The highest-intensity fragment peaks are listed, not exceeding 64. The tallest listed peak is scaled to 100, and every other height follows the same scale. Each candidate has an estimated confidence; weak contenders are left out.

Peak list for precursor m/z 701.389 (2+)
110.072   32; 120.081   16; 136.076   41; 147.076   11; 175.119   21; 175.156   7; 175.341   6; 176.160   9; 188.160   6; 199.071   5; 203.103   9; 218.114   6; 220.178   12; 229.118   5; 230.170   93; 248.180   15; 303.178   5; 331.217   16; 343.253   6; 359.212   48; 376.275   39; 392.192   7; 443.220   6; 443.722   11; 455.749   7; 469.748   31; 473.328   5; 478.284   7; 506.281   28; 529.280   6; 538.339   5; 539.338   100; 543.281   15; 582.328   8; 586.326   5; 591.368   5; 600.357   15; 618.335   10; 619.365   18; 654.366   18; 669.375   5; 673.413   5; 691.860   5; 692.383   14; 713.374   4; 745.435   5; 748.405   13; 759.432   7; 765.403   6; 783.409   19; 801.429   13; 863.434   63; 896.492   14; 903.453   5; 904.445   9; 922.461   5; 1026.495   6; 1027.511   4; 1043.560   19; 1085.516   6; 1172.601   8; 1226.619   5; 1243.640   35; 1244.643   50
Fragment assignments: 376.275: y1, 539.338: y2, 654.366: y3, 783.409: y4, 896.492: y5, 1043.560: y6, 359.212: b1, 506.281: b2, 619.365: b3, 748.405: b4, 863.434: b5, 1026.495: b6, 765.403: y4-H2O, 331.217: a1, 478.284: a2, 591.368: a3, 692.383: p-H2O²⁺, 120.081: imm F, 136.076: imm Y, 230.170: cleaved tag
Likeliest peptide: (+229.16)-EFIEDYK(+229.16)
Estimated confidence: very high, 99%
Molecular formula: C60[13C]8H102N10[15N]2O19
Share of listed intensity explained: 56%
Bonds covered: 6 of 6
Protein: ABC transporter substrate-binding protein (DQK91_13695, A0A6P1ZF97)
Protein positions: 289-295
Order taken from the database: none

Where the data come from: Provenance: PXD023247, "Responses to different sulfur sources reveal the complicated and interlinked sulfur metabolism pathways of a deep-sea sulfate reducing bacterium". The sample was taken from Oceanidesulfovibrio marinus. Recorded for this sample: run type: fraction series; strain: CS1; material: cells. Enzyme: trypsin. Precursors were fragmented using HCD; instrument: Q Exactive Plus.